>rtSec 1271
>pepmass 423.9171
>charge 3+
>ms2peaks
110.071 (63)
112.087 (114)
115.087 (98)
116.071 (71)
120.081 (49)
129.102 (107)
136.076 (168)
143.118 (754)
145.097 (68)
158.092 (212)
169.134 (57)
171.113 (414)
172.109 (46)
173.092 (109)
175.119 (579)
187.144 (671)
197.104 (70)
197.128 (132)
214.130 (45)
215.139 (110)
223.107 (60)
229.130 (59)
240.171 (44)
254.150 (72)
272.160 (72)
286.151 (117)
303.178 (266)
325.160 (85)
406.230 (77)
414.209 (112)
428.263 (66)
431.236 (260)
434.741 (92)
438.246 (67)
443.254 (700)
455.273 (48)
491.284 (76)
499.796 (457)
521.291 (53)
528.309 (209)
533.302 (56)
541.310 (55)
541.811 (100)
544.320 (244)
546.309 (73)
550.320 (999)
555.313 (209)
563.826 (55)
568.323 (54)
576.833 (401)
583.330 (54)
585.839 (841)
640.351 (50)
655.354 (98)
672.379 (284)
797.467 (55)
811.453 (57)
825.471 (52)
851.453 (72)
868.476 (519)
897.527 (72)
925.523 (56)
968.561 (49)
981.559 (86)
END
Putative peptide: VATLGRQLQGAR (0.99)
Mods: none
Molecular formula: C53H96N20O16
Mass error: -1.5 ppm
Share of listed intensity explained: 81%
Measured neutral mass: 1268.729 Da
Order not fixed by the main ion series: G5-R6, G10-A11
Peak identities: 550.320 y10 2+, 585.839 y11 2+, 143.118 a2, 443.254 y8 2+, 187.144 int(TL-CO), 175.119 y1, 868.476 y8-NH3, 499.796 y9 2+, 171.113 b2, 576.833 y11-H2O 2+, 672.379 y6, 303.178 y3, 431.236 y4, 544.320 y5, 158.092 y1-NH3, 197.128 int(TL-H2O), 286.151 y3-NH3, 112.087 R-NH3 immonium, 414.209 y4-NH3, 215.139 int(TL), 173.092 int(AT), 541.811 y10-NH3 2+, 655.354 y6-NH3, 434.741 y8-NH3 2+, 981.559 y9-NH3, 406.230 y7-NH3 2+, 491.284 y9-NH3 2+, 254.150 b3-H2O, 272.160 b3, 145.097 int(AT-CO), 428.263 int(TLGR), 229.130 y2-NH3, 811.453 y7-NH3, 541.310 y10-H2O 2+, 455.273 int(LGRQ), 214.130 int(GR)

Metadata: Sample conditions: run type: standard. Ion dissociation was performed by HCD. Source: synthetic peptides.